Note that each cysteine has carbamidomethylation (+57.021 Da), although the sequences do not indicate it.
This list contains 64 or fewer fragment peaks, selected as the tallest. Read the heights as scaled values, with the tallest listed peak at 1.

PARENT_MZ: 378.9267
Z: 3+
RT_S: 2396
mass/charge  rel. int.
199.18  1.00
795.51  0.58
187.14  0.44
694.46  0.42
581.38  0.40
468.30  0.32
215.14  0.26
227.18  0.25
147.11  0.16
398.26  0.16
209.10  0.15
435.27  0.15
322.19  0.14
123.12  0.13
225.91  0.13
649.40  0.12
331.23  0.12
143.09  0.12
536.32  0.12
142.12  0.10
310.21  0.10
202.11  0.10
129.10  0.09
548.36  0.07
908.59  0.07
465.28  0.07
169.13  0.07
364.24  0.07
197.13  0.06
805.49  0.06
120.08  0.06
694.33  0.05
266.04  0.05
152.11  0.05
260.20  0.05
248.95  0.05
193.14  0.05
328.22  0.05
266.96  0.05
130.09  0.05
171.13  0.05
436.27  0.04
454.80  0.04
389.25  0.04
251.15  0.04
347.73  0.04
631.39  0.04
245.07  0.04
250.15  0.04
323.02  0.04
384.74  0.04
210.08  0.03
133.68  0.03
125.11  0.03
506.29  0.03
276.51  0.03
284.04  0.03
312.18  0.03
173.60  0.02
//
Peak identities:
- y1-H2O, 129.10
- y1-NH3, 130.09
- y1, 147.11
- internal LT-CO, 187.14
- internal LT-H2O, 197.13
- a2, 199.18
- internal HA, 209.10
- internal LT, 215.14
- b2, 227.18
- internal IH, 251.15
- y2, 260.20
- internal ILT-H2O, 310.21
- internal IHA, 322.19
- internal ILT, 328.22
- y3, 331.23
- y6^2, 347.73
- internal LIH, 364.24
- y7-H2O^2, 389.25
- y7^2, 398.26
- internal LIHA, 435.27
- y8^2, 454.80
- internal TLIH, 465.28
- y4, 468.30
- y5, 581.38
- y6, 694.46
- y7, 795.51
- y8, 908.59
Likeliest peptide: IILTLIHALK (99%)
Elemental formula: C55H99N13O12
Error: +4.1 ppm
Intensity explained: 74%
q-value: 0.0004

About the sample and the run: Proteolysis: trypsin. Fragment spectra were generated by HCD and measured on Q Exactive HF.